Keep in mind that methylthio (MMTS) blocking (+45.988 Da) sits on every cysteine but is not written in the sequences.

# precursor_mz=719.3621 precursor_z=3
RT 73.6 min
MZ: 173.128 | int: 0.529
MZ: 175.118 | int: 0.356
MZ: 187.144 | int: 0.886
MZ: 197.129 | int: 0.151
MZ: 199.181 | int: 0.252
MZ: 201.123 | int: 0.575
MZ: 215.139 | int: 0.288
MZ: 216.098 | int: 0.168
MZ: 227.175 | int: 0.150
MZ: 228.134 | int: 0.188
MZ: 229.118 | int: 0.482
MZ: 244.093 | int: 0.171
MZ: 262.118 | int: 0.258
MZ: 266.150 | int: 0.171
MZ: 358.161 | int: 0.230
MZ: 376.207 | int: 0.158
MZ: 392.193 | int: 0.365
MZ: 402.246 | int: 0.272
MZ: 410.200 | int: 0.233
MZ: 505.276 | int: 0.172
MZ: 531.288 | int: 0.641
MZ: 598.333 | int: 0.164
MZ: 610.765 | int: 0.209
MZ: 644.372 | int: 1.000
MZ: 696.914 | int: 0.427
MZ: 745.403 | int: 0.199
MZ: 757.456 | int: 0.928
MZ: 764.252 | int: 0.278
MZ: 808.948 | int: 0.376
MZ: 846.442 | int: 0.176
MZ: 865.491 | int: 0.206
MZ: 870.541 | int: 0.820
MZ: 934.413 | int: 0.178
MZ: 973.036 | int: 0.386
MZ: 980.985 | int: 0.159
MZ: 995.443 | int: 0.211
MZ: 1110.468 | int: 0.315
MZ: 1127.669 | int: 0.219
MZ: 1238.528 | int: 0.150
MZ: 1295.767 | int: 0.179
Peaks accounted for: y1 175.12, y3 402.25, y4 531.29, y4(2+) 266.15, y5 644.37, y6 757.46, y7 870.54, y10 1127.67, y12 1295.77, y13(2+) 696.91, b2 229.12, b3 358.16, b7 764.25, a2 201.12, II-28 internal 199.18, AGS internal 216.10, II internal 227.18, NL internal 228.13, EN internal 244.09, PPAGS internal 410.20
First choice: VEEACADPPAGSIILLENLR
Probability: 99%
Modifications: only the fixed ones
Formula: C92H154N24O31S2
Monoisotopic mass: 2155.0653 Da
Matched intensity: 58%
Backbone bonds with an ion: 11 of 19
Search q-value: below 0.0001
From protein: Phosphoglycerate kinase (LOC103510946, A0A1S3D5F9)
Order not fixed by the main ion series: V1-E2, A4-D7, P9-A10, G11-I13, N18-L19

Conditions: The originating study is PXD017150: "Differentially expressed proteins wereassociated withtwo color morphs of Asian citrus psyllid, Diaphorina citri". The sample comes from Diaphorina citri. Whole psyllids cryoground, TCA/acetone precipitation, urea/TEAB resuspension, DTT reduction, MMTS alkylation, trypsin digestion, MCX SPE cleanup; LC-MS/MS on a Q Exactive. The protein sample was treated with trypsin for digestion. Acquired on Q Exactive.